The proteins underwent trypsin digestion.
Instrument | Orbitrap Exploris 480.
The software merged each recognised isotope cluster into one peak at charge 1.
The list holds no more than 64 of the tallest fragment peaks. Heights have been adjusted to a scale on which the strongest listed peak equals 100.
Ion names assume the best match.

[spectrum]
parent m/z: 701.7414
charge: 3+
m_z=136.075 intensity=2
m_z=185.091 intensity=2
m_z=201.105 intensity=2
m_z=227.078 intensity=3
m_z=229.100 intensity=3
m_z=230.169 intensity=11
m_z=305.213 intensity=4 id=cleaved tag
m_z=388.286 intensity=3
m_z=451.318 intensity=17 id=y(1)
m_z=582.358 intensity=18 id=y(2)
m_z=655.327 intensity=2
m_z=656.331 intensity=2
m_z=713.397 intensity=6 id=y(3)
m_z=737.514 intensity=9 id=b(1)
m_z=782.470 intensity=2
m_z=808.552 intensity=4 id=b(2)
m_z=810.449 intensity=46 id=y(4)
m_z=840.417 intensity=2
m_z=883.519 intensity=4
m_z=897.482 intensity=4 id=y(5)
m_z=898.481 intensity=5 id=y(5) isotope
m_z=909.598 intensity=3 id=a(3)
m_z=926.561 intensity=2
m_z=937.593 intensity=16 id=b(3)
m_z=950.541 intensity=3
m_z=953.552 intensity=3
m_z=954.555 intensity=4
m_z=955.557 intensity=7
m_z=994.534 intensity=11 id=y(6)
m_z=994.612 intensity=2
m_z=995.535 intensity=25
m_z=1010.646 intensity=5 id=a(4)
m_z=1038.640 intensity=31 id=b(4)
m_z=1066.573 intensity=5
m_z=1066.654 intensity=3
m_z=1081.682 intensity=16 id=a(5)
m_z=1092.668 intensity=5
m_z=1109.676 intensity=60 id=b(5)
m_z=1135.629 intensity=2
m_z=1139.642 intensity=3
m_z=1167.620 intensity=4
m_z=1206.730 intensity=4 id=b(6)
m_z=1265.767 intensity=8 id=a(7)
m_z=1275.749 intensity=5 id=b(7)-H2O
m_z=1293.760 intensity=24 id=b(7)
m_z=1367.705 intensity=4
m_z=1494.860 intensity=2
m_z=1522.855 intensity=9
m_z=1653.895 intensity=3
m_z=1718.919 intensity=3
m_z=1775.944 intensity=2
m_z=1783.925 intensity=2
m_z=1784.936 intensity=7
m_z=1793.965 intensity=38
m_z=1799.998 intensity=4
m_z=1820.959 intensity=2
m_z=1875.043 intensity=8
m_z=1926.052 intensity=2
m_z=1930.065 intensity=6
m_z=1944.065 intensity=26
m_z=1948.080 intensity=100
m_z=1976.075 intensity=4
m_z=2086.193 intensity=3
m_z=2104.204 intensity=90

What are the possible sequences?
(+304.21)-K(+304.21)AETAPSPMMK(+304.21) (99%)

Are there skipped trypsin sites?
Missed sites: 1, after K1.

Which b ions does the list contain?
b1, b2, b3, b4, b5, b6 and b7.